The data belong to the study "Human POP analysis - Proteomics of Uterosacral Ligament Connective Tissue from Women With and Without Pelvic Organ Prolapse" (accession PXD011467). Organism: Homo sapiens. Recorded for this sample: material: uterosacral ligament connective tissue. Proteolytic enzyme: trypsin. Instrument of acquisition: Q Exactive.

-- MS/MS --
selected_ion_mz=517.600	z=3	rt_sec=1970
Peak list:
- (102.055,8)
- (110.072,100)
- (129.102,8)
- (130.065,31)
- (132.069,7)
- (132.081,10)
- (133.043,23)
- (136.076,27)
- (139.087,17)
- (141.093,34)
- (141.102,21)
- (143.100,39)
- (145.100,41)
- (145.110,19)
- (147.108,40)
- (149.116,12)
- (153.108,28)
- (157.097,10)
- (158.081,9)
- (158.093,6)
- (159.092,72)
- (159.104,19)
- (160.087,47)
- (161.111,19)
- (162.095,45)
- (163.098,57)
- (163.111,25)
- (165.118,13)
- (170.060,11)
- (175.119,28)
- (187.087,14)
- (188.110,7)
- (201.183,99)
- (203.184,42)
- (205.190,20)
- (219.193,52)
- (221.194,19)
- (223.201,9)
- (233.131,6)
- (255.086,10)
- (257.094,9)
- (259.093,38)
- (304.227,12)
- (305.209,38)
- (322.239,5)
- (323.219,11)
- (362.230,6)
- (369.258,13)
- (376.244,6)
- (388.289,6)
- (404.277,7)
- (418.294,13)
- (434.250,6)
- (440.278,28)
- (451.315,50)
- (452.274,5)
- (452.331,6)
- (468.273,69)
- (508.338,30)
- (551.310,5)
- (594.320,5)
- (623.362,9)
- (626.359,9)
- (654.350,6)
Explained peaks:
| m/z | ion |
|---|---|
| 133.043 | Imm-C(cam) |
| 136.076 | Imm-Y |
| 159.092 | Imm-W |
| 305.209 | cleaved tag |
| 440.278 | a1 |
| 451.315 | y1 |
| 468.273 | b1 |
| 508.338 | y2 |
| 623.362 | y3 |
| 626.359 | a2 |
| 654.350 | b2 |
First choice: [+304.2054]-YWC[+57.0215]NDGK[+304.2054] - fairly high
Mods: an iTRAQ 8-plex tag on the N-terminus, carbamidomethylation on C3 and an iTRAQ 8-plex tag on K7
Molecular formula: C55[13C]14H103N17[15N]2O19S
Explained intensity: 24%
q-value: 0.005
Neutral mass: 1549.778 Da
Order taken from the database: C3-N4